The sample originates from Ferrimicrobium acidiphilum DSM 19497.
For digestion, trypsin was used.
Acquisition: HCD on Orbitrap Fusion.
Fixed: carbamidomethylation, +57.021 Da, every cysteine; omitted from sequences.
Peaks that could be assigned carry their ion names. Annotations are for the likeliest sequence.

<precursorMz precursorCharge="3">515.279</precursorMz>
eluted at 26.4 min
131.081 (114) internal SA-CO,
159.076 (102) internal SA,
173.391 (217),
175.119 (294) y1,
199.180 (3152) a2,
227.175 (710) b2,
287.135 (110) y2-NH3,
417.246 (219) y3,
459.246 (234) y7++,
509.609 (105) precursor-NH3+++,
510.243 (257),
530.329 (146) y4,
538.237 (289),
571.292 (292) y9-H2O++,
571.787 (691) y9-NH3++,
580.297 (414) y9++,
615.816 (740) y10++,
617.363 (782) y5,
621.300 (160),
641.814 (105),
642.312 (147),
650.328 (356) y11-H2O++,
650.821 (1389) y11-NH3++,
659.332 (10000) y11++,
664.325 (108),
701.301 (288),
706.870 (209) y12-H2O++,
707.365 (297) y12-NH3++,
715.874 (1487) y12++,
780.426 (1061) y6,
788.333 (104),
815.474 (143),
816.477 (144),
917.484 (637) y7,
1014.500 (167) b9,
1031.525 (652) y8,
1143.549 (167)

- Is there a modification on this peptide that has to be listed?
  No modifications to list.

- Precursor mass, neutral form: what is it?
  1542.815 Da, from (m/z − 1.00728) × 3.

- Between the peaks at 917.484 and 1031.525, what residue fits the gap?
  Here the gap is 114.041, a match for asparagine (N) with its residue mass of 114.043.

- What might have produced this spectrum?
  LISAQNHYSILER
Probability correct: 99%
Other possibilities: none close